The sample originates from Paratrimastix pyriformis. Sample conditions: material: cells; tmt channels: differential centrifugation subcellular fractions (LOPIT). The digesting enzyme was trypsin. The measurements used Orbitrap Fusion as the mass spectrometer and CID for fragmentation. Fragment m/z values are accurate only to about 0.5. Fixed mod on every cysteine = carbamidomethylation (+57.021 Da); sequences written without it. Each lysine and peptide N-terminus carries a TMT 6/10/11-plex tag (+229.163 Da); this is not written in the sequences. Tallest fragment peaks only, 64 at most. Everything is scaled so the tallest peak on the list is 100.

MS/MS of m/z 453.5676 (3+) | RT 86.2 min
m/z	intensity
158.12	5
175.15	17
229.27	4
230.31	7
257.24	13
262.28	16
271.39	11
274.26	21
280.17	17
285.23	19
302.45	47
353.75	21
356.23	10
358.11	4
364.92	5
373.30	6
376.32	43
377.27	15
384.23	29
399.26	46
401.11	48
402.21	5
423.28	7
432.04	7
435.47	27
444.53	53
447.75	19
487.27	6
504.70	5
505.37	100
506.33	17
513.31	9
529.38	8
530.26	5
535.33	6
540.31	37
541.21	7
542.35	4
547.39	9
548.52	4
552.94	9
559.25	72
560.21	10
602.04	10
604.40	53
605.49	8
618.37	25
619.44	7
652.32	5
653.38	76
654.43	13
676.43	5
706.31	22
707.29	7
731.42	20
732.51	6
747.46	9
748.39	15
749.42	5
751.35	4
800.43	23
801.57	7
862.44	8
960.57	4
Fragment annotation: y1 (175.15), y2 (262.28), y3 (399.26), y4 (559.25), y4^2+ (280.17), y5 (706.31), y5^2+ (353.75), b2 (540.31), b3 (653.38), b4 (800.43), b4^2+ (401.11), b5 (960.57), y1-NH3 (158.12), parent-H2O^3+ (447.75), y4 isotope (560.21), b3 isotope (654.43), y5 isotope (707.29), b4 isotope (801.57)
Proposed peptides: {"FYLFCHSR": "99%"}
Modified residues: only the fixed ones
Molecular formula: C61[13C]4H92N15[15N]O14S
Theoretical neutral mass: 1357.6804 Da
Precursor mass error: +0.4 ppm
Share of listed intensity explained: 39%
Bonds covered: 6 of 7
Organism: Paratrimastix pyriformis
Observed mass: 1357.681 Da
Order not shown by the fragments: F1-Y2